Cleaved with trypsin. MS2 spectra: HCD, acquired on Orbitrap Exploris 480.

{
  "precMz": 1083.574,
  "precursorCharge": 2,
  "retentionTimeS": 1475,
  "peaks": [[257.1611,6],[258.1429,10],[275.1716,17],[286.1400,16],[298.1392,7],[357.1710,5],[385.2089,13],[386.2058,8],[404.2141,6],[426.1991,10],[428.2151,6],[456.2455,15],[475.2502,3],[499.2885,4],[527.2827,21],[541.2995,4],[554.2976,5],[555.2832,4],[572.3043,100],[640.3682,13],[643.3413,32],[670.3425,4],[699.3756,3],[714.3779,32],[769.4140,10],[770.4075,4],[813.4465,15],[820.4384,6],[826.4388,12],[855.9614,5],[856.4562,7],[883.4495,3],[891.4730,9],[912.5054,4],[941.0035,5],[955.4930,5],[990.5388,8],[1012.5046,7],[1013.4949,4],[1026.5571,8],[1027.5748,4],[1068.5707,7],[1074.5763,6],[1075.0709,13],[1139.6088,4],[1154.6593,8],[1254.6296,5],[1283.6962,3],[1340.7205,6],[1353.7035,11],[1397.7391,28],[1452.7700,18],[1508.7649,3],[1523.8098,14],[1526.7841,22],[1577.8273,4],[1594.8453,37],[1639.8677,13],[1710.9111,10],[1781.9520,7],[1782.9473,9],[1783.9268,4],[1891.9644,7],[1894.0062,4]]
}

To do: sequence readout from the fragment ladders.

The precursor, m/z 1083.574 with charge state 2+, has neutral mass 2165.133 Da.

Reading from the C-terminal end, the y series starts at water plus a proton (19.018):
y2 275.1716: +256.1538 = a gap consistent with K + Q
y3 404.2141: +129.0425 = E
y4 475.2502: +71.0361 = A
y5 572.3043: +97.0541 = P
y6 643.3413: +71.0370 = A
y7 714.3779: +71.0366 = A
y8 813.4465: +99.0686 = V
y10 1026.5571: +213.1106 = a gap consistent with G + R, or N + V
y11 1154.6593: +128.1022 = K
y12 1283.6962: +129.0369 = E
y13 1340.7205: +57.0243 = G
y14 1397.7391: +57.0186 = G
y15 1526.7841: +129.0450 = E
y16 1639.8677: +113.0836 = L/I
y17 1710.9111: +71.0434 = A
y18 1781.9520: +71.0409 = A
What remains between the final y ion and the whole peptide (MH+)? 384.19 = an unresolved gap

b series, reading in from the N-terminus, initial value a proton (1.007):
b 286.1400: +285.1327 = a gap consistent with E + R, or V + W
b 385.2089: +99.0689 = V
b 456.2455: +71.0366 = A
b 527.2827: +71.0372 = A
b 640.3682: +113.0855 = L/I
b 769.4140: +129.0458 = E
b 826.4388: +57.0248 = G
b 883.4495: +57.0107 = G
b 1012.5046: +129.0551 = E
b 1254.6296: +242.1250 = a gap consistent with E + L/I, or K + N
b 1353.7035: +99.0739 = V
b 1452.7700: +99.0665 = V
b 1523.8098: +71.0398 = A
b 1594.8453: +71.0355 = A
b 1891.9644: +297.1191 = an unresolved gap
Step from the last b ion to MH+ less water: 256.17 = a gap consistent with K + Q

Joining the ladders at b 1254.6296 and y 1026.5571: 114.04 = N

These steps get as far as [285.1327 Da]VAALEGGEKNVVAAPAE[256.1538 Da], leaving the gaps open. Each L may be isoleucine.

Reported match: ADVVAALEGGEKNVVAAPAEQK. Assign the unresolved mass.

ADV weighs 285.132, for the gap of 285.1327.
QK weighs 256.154, for the gap of 256.1538.
Its calculated mass is 2165.133 Da, and the precursor gives 2165.133.

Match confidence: near certain, 99%
Labelled peaks:
y2 275.1716
y3 404.2141
y4 475.2502
y5 572.3043
y6 643.3413
y7 714.3779
y8 813.4465
y10 1026.5571
y11 1154.6593
y12 1283.6962
y13 1340.7205
y14 1397.7391
y14²⁺ 699.3756
y15 1526.7841
y16 1639.8677
y16²⁺ 820.4384
y17 1710.9111
y17²⁺ 855.9614
y18 1781.9520
y18²⁺ 891.4730
y19²⁺ 941.0035
y20²⁺ 990.5388
b3 286.1400
b4 385.2089
b5 456.2455
b6 527.2827
b7 640.3682
b8 769.4140
b9 826.4388
b10 883.4495
b11 1012.5046
b13 1254.6296
b14 1353.7035
b15 1452.7700
b16 1523.8098
b17 1594.8453
b20 1891.9644
y2-H2O 257.1611
y3-H2O 386.2058
y5-H2O 554.2976
y5-NH3 555.2832
y15-H2O 1508.7649
b17-NH3 1577.8273
a3 258.1429
a6 499.2885
precursor-H2O²⁺ 1074.5763
precursor-NH3²⁺ 1075.0709
int. PAE 298.1392
int. PAEQ 426.1991
y17²⁺ 13C 856.4562
y18 13C 1782.9473